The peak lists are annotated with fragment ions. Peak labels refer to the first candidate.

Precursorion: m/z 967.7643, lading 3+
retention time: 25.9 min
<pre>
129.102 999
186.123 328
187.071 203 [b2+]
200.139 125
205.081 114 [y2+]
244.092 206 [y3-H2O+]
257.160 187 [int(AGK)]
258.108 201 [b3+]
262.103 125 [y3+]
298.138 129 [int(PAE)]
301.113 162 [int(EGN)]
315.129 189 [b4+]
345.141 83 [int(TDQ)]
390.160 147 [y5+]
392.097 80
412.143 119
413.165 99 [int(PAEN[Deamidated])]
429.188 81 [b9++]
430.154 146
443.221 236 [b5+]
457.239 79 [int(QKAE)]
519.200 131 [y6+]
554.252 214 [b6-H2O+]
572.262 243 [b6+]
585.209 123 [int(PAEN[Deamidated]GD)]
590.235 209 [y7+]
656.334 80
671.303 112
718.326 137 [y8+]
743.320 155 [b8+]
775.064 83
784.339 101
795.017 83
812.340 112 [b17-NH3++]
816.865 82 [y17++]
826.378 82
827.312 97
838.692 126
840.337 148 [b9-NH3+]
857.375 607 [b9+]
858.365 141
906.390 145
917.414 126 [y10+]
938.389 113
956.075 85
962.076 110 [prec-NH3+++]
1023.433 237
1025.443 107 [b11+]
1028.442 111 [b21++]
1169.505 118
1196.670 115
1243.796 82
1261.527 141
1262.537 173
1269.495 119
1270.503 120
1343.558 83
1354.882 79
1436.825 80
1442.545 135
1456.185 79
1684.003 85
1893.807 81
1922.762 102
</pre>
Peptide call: ADAGKEGNNPAEN[Deamidated]GDAKTDQAQKAEGAGDA (confidence 0.60) or ADAGKEGNNPAENGDAKTDQ[Deamidated]AQKAEGAGDA (confidence 0.40)
Localization is not certain.
From protein: Non-histone chromosomal protein HMG-17 (HMGN2, P05204)
Taxon: Homo sapiens
Observed mass: 2900.271 Da

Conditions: The sample analysed here came from Homo sapiens. Recorded for this sample: clinical group: histologically normal; time: fetal; material: liver; extract: basic reversed-phase peptide fractionation; method: basic reversed-phase fractionation, LTQ Orbitrap Elite; fraction: 22. Precursor fragmentation: HCD.